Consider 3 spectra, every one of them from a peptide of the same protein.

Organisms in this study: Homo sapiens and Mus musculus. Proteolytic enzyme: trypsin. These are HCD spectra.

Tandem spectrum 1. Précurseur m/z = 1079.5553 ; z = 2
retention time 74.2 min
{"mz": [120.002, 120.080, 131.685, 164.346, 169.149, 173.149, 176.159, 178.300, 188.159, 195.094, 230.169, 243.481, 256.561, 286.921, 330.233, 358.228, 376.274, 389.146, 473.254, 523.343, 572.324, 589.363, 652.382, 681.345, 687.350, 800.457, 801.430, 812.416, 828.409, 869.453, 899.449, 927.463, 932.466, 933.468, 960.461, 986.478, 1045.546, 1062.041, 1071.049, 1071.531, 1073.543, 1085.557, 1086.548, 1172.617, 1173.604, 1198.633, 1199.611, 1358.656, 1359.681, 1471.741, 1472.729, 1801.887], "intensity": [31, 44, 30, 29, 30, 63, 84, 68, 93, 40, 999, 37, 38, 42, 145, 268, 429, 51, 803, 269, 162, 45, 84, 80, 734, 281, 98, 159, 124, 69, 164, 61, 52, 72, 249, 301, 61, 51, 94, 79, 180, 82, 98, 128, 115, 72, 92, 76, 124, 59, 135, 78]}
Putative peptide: (+229.16)-QDVDLC(+57.02)LVSSC(+57.02)EFK(+229.16) (99%)
Peak assignments:
| m/z | ion |
|---|---|
| 120.080 | imm(F) |
| 230.169 | cleaved tag |
| 330.233 | a1 |
| 358.228 | b1 |
| 376.274 | y1 |
| 389.146 | DLC(+57.02) internal |
| 473.254 | b2 |
| 523.343 | y2 |
| 572.324 | b3 |
| 652.382 | y3 |
| 687.350 | b4 |
| 812.416 | y4 |
| 899.449 | y5 |
| 932.466 | a6 |
| 960.461 | b6 |
| 986.478 | y6 |
| 1045.546 | a7 |
| 1073.543 | b7 |
| 1085.557 | y7 |
| 1172.617 | b8 |
| 1198.633 | y8 |
| 1358.656 | y9 |
| 1471.741 | y10 |

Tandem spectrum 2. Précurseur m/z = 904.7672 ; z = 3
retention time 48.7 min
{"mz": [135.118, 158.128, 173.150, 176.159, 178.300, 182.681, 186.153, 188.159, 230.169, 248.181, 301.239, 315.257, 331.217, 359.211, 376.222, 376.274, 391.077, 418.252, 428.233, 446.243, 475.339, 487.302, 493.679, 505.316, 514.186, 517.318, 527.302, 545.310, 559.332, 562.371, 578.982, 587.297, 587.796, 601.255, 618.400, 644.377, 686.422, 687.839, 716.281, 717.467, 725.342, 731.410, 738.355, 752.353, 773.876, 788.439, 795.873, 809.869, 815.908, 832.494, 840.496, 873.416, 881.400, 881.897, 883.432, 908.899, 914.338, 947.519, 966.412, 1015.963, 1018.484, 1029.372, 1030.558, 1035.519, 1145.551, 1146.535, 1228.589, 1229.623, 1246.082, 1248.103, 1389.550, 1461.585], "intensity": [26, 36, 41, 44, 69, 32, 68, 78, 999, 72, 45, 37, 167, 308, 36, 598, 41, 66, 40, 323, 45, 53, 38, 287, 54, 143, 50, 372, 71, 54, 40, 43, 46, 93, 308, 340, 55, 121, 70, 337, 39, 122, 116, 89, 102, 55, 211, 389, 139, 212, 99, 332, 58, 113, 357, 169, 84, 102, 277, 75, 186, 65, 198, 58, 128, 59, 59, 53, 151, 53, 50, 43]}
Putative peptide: (+229.16)-ESVVSGDDRAEEDM(+15.99)DDVLEK(+229.16) (99%)
Peak assignments:
| m/z | ion |
|---|---|
| 230.169 | cleaved tag |
| 331.217 | a1 |
| 359.211 | b1 |
| 376.274 | y1 |
| 418.252 | a2 |
| 428.233 | b2-H2O |
| 446.243 | b2 |
| 487.302 | y2-H2O |
| 505.316 | y2 |
| 517.318 | a3 |
| 527.302 | b3-H2O |
| 545.310 | b3 |
| 587.796 | b9++ |
| 618.400 | y3 |
| 644.377 | b4 |
| 687.839 | b11++ |
| 717.467 | y4 |
| 731.410 | b5 |
| 752.353 | b12++ |
| 809.869 | b13++ |
| 832.494 | y5 |
| 883.432 | p-CH4SO+++ |
| 947.519 | y6 |
| 1018.484 | b8 |
| 1030.558 | y7-CH4SO |
| 1228.589 | b10-NH3 |

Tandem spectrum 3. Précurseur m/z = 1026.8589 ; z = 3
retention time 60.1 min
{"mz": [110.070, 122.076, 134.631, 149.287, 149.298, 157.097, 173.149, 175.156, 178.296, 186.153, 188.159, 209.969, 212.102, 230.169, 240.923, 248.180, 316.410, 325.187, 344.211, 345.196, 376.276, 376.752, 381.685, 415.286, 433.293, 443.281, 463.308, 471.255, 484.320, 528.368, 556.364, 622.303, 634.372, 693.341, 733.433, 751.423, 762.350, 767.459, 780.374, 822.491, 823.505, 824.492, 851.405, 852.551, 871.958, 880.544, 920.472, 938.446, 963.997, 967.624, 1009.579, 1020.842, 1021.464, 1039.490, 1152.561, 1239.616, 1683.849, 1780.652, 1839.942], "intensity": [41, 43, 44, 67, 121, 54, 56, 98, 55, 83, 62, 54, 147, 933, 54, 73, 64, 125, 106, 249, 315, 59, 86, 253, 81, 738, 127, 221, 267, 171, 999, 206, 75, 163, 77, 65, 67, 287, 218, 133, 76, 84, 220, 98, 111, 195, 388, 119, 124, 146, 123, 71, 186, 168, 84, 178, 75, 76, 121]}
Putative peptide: (+229.16)-DYNASASTISPPSSMEEDK(+229.16)FSK(+229.16) (99%)
Peak assignments:
| m/z | ion |
|---|---|
| 230.169 | cleaved tag |
| 345.196 | b1 |
| 376.276 | y1 |
| 463.308 | y2 |
| 484.320 | y4++ |
| 622.303 | b3 |
| 693.341 | b4 |
| 762.350 | b5-H2O |
| 780.374 | b5 |
| 851.405 | b6 |
| 871.958 | y11++ |
| 920.472 | y12++ |
| 938.446 | b7 |
| 963.997 | y13++ |
| 967.624 | y4 |
| 1020.842 | p-H2O+++ |
| 1021.464 | b8-H2O |
| 1039.490 | b8 |
| 1152.561 | b9 |
| 1239.616 | b10 |
| 1839.942 | y12 |

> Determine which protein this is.
Microtubule-associated protein 1B (Map1b, P14873, Mus musculus).